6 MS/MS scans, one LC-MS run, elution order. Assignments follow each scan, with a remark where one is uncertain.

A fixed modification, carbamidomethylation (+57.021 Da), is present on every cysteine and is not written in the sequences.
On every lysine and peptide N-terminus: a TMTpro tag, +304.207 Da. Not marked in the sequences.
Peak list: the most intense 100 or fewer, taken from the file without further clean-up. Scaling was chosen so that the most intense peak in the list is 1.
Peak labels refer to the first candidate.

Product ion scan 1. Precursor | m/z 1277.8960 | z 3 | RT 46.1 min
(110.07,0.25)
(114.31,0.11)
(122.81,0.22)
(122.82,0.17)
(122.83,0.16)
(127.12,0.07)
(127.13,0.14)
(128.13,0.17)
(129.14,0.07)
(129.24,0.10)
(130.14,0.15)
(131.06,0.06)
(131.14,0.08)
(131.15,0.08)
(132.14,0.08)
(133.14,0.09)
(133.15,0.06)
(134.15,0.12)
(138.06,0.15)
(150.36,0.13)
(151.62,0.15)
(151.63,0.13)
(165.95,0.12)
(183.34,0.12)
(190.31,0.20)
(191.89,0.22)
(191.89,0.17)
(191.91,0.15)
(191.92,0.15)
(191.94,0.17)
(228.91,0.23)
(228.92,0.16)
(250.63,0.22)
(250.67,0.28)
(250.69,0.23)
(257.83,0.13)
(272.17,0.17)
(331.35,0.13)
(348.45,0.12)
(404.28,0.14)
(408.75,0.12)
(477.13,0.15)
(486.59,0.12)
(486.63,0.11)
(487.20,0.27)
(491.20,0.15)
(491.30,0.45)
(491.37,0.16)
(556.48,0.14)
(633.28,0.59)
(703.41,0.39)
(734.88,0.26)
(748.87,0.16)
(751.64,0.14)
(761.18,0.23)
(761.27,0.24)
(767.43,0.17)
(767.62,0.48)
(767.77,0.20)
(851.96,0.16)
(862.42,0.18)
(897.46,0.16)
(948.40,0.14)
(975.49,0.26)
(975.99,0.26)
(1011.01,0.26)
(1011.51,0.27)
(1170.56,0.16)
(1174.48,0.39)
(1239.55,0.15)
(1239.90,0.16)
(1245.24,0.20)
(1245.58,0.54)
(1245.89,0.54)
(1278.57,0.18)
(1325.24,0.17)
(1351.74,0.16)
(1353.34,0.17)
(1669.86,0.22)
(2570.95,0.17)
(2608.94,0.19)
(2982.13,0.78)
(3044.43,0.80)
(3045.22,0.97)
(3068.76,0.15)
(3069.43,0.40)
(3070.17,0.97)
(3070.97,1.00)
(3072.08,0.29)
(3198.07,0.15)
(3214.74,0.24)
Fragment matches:
272.17 y(2) +PR
633.28 y(6)
1174.48 y(11)
404.28 b(1) +V
703.41 b(4) +GQN
748.87 b(12)(2+)
975.49 b(16)(2+)
1011.01 b(17)(2+) +A
1245.24 precursor-98(3+)
110.07 imm. H
127.12 reporter
127.13 reporter
128.13 reporter
129.14 reporter
130.14 reporter
131.14 reporter
131.15 reporter
132.14 reporter
133.14 reporter
133.15 reporter
134.15 reporter
975.99 b(16)(2+)+i
1011.51 b(17)(2+)+i
1245.58 precursor-98(3+)+i
Ranked matches:
1) VGQNPDTASQGHPEVQAPS(+79.97)QTGSPEAEN(+0.98)GCGSPR 70%
2) something else 30%

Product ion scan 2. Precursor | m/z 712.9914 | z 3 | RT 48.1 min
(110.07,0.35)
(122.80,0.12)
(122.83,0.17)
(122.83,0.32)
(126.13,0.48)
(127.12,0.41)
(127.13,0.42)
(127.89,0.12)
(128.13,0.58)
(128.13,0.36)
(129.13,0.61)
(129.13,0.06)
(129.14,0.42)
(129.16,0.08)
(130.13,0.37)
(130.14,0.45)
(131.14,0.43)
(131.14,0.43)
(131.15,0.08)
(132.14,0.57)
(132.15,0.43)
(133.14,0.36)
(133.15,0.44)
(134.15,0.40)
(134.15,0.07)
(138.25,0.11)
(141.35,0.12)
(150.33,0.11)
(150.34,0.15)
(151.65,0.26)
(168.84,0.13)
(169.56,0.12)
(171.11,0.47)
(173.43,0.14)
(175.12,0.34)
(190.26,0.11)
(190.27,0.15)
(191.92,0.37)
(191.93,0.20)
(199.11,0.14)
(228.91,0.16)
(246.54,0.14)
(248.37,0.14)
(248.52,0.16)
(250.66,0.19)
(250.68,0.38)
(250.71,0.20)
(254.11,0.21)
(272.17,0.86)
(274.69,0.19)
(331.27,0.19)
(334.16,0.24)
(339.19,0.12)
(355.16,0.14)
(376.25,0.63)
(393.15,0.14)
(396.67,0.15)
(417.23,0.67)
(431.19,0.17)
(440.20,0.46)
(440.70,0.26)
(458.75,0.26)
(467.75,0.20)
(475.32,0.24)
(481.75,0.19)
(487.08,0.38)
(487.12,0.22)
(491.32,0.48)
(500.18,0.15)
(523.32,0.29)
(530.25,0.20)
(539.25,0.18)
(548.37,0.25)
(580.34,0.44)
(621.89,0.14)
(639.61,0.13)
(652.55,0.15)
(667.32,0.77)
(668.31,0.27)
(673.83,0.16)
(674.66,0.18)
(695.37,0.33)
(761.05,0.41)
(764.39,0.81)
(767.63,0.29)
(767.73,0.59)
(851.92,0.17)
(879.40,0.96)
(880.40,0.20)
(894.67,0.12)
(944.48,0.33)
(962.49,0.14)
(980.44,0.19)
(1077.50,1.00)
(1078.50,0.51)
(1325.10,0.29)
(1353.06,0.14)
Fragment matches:
175.12 y(1) +R
272.17 y(2) +P
530.25 y(4) +EE
667.32 y(5) +H
334.16 y(5)(2+)
879.40 y(7) +PD
440.20 y(7)(2+)
980.44 y(8) +T
1077.50 y(9) +P
539.25 y(9)(2+)
376.25 b(1) +A
523.32 b(2) +F
580.34 b(3) +G
695.37 b(4) +D
431.19 y(7)-18(2+)
764.39 b(5)-98
962.49 b(7)-98
171.11 internal PT-28
199.11 internal PT
487.12 internal FGDS(+79.97)
110.07 imm. H
126.13 reporter
127.12 reporter
127.13 reporter
128.13 reporter
128.13 reporter
129.13 reporter
129.13 reporter
129.14 reporter
130.13 reporter
130.14 reporter
131.14 reporter
131.14 reporter
131.15 reporter
132.14 reporter
132.15 reporter
133.14 reporter
133.15 reporter
134.15 reporter
134.15 reporter
440.70 y(7)(2+)+i
668.31 y(5)+i
880.40 y(7)+i
1078.50 y(9)+i
Ranked matches:
1) AFGDS(+79.97)PTPTPDHEEPR 95%

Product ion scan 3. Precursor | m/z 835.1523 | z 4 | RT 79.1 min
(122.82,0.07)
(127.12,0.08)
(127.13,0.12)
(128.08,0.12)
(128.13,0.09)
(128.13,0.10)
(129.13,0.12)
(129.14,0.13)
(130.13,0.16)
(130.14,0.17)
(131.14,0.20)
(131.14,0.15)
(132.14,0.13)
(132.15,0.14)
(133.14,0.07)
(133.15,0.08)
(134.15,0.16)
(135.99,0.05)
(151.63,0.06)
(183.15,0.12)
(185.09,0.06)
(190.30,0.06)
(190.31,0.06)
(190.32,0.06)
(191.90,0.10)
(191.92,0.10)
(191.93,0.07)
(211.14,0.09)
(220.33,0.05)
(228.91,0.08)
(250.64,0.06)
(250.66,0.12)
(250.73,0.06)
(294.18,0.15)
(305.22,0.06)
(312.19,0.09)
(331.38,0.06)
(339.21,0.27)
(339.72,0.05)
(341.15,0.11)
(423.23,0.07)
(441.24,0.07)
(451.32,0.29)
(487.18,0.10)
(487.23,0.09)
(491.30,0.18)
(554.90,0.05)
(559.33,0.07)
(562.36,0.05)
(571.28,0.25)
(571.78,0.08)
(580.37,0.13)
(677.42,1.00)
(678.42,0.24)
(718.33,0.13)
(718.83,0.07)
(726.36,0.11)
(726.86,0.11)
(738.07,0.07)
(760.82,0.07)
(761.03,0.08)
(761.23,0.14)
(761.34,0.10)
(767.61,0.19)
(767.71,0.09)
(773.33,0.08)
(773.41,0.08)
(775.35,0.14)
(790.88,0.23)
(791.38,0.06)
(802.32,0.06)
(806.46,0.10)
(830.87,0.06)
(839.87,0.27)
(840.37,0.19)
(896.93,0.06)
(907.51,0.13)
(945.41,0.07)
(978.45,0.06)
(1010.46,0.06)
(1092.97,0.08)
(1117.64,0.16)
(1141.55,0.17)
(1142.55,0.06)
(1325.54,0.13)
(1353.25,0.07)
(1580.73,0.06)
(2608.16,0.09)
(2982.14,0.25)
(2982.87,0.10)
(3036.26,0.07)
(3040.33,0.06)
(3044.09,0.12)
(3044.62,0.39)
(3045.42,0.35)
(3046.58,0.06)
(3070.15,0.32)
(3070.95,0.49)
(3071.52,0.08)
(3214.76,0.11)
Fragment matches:
451.32 y(1) +K
580.37 y(2) +E
677.42 y(3) +P
339.21 y(3)(2+)
806.46 y(4) +E
907.51 y(5) +T
1117.64 y(7) +PL
559.33 y(7)(2+)
718.33 b(10)(2+)
775.35 b(11)(2+) +N
839.87 b(12)(2+) +E
945.41 b(14)(2+) +PN
562.36 y(2)-18
1141.55 b(8)-98
571.28 b(8)-98(2+)
726.36 b(11)-98(2+)
790.88 b(12)-98(2+)
830.87 b(12)-18(2+)
294.18 internal TPL-18
312.19 internal TPL
341.15 internal NEP
441.24 internal PLTE
305.22 cleaved tag
127.12 reporter
127.13 reporter
128.13 reporter
128.13 reporter
129.13 reporter
129.14 reporter
130.13 reporter
130.14 reporter
131.14 reporter
131.14 reporter
132.14 reporter
132.15 reporter
133.14 reporter
133.15 reporter
134.15 reporter
339.72 y(3)(2+)+i
571.78 b(8)-98(2+)+i
678.42 y(3)+i
718.83 b(10)(2+)+i
726.86 b(11)-98(2+)+i
791.38 b(12)-98(2+)+i
840.37 b(12)(2+)+i
1142.55 b(8)-98+i
Ranked matches:
1) IT(+79.97)N(+0.98)HEDGSPVNEPNETTPLTEPEK 90%

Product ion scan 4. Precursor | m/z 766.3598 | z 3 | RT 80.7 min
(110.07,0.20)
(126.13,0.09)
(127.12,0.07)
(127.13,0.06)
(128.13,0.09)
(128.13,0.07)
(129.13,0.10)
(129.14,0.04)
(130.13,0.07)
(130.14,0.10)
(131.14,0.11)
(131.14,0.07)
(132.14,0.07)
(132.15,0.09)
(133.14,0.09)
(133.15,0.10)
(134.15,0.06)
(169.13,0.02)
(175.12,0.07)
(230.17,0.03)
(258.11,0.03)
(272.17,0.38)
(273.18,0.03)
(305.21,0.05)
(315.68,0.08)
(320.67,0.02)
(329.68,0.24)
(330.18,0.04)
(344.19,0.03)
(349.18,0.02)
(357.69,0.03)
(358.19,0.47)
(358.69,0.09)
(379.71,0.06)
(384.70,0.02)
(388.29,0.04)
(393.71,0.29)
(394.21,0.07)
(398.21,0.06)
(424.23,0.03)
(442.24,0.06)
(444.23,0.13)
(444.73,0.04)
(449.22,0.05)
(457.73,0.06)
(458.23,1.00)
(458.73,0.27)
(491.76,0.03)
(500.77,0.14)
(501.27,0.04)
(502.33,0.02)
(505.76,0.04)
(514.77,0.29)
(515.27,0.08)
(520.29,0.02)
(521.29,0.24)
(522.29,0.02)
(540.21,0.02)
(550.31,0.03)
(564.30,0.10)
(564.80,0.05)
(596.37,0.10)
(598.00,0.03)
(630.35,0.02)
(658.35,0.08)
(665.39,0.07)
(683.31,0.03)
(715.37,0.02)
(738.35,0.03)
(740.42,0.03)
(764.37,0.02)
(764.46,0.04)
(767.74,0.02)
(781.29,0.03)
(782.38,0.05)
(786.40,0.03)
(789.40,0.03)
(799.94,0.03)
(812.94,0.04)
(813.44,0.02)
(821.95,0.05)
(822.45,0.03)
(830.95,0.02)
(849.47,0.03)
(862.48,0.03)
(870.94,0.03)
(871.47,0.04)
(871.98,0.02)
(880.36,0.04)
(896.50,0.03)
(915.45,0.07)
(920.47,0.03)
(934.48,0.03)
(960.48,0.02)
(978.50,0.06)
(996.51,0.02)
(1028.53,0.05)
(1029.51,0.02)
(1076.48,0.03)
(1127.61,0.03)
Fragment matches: none made
Ranked matches: no peptide assigned

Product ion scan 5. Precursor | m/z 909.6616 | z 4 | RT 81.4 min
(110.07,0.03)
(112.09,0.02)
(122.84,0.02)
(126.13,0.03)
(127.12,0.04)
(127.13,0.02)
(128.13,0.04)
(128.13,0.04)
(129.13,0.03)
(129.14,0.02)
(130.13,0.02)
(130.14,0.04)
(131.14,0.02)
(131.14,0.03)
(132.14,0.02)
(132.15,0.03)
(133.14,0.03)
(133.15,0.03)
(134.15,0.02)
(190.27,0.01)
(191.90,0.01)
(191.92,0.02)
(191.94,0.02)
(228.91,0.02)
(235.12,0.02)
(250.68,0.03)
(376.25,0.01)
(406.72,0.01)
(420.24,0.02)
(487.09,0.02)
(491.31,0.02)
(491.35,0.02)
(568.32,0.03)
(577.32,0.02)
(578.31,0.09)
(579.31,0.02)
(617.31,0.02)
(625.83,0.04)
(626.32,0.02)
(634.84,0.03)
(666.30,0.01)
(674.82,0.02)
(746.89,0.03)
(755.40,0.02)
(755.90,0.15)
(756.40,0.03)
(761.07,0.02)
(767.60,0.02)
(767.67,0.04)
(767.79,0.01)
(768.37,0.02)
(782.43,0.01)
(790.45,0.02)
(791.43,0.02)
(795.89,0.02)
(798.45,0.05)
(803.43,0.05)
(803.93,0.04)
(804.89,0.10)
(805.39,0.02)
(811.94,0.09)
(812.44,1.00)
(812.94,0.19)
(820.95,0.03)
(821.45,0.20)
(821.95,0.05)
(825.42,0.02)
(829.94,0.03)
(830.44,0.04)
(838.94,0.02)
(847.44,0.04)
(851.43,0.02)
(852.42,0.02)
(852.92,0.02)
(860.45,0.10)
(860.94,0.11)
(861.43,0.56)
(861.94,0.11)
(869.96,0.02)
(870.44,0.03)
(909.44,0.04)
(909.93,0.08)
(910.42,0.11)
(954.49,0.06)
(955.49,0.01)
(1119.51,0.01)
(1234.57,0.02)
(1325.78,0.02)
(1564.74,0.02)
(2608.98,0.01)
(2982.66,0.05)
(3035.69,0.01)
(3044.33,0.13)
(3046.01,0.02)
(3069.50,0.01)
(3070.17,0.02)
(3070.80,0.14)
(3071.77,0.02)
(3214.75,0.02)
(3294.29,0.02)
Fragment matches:
825.42 y(7)
1119.51 y(9) +M(+15.99)F
1234.57 y(10) +D
376.25 b(1) +A
578.31 b(3) +SD
406.72 b(5)(2+) +PH
755.40 b(12)(2+)
954.49 y(8)-18
847.44 b(14)-98(2+)
110.07 imm. H
112.09 imm. R-17
126.13 reporter
127.12 reporter
127.13 reporter
128.13 reporter
128.13 reporter
129.13 reporter
129.14 reporter
130.13 reporter
130.14 reporter
131.14 reporter
131.14 reporter
132.14 reporter
132.15 reporter
133.14 reporter
133.15 reporter
134.15 reporter
579.31 b(3)+i
755.90 b(12)(2+)+i
756.40 b(12)(2+)+2i
955.49 y(8)-18+i
Ranked matches:
1) ASDPHLGTLSPEDS(+79.97)ELETHDM(+15.99)FPDTIHSR as its M+1 isotope 25%
2) ASDPHLGTLS(+79.97)PEDSELETHDM(+15.99)FPDTIHSR as its M+1 isotope 15%
3) ASDPHLGTLSPEDSELET(+79.97)HDM(+15.99)FPDTIHSR as its M+1 isotope 10%
4) something else 50%

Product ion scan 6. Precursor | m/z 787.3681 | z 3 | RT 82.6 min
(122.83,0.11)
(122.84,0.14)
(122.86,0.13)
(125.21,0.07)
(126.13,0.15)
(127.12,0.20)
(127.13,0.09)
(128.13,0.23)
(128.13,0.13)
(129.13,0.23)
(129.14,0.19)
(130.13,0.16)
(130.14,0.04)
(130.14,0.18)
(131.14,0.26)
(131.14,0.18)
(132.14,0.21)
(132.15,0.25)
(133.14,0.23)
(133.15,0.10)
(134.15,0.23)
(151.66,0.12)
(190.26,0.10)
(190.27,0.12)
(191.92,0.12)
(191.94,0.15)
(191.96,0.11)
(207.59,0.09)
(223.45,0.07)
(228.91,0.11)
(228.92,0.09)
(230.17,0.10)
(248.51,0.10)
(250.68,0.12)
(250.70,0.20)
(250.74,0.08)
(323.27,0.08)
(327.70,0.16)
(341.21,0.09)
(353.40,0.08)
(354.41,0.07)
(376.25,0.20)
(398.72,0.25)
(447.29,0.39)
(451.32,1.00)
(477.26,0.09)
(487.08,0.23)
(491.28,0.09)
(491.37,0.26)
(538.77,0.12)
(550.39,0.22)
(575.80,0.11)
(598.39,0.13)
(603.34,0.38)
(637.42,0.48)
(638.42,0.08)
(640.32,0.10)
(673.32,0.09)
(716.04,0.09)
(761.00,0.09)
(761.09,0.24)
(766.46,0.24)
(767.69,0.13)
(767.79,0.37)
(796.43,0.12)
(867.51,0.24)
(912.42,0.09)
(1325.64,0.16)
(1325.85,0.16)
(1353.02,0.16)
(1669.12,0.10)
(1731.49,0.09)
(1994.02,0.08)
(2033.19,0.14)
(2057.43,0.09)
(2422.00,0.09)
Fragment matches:
451.32 y(1) +K
550.39 y(2) +V
637.42 y(3) +S
766.46 y(4) +E
867.51 y(5) +T
376.25 b(1) +A
447.29 b(2) +A
912.42 b(6)
575.80 y(8)-18(2+)
603.34 b(4)-98
126.13 reporter
127.12 reporter
127.13 reporter
128.13 reporter
128.13 reporter
129.13 reporter
129.14 reporter
130.13 reporter
130.14 reporter
130.14 reporter
131.14 reporter
131.14 reporter
132.14 reporter
132.15 reporter
133.14 reporter
133.15 reporter
134.15 reporter
638.42 y(3)+i
Ranked matches:
1) AAS(+79.97)SPNLS(+79.97)N(+0.98)GETESVK 50%
2) AASS(+79.97)PNLS(+79.97)NGETESVK as its M+1 isotope 35%
3) something else 15%

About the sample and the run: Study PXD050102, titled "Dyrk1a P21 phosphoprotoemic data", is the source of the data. The analysed material came from Mus musculus. Digestion: trypsin. The instrument was Orbitrap Fusion, and the fragmentation method was HCD.